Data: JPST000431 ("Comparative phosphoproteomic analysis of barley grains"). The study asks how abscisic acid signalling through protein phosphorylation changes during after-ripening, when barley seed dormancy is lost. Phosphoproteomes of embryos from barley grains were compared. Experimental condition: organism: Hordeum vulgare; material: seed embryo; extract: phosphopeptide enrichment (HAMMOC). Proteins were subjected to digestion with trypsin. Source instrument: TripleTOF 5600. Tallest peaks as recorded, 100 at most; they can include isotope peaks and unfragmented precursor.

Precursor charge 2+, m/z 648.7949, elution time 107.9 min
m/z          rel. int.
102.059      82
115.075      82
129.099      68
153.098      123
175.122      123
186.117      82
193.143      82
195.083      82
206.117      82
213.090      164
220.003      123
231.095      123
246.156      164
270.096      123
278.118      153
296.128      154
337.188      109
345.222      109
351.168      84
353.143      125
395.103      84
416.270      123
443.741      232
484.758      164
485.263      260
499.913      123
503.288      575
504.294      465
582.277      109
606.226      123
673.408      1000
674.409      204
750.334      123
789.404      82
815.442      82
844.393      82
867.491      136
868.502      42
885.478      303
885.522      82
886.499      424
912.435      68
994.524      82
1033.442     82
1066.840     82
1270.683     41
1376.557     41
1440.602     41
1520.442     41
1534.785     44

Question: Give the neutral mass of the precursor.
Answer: Subtract 1.00728 from the m/z and multiply the result by 2: 1295.575 Da.

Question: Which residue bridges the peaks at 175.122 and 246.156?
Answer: gap=71.034; residue=alanine (A); residue mass=71.037

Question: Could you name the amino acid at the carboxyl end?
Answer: Arginine (R)

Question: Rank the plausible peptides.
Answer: ETT(ph)PDGISAVAR, 99%

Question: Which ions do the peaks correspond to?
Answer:
* 175.122 = y1+
* 213.090 = b2-H2O+
* 231.095 = b2+
* 246.156 = y2+
* 345.222 = y3+
* 484.758 = y10-H3PO4++
* 503.288 = y5+
* 673.408 = y7+
* 674.409 = y7+ isotope
* 885.478 = y9+
* 1033.442 = b10-H2O+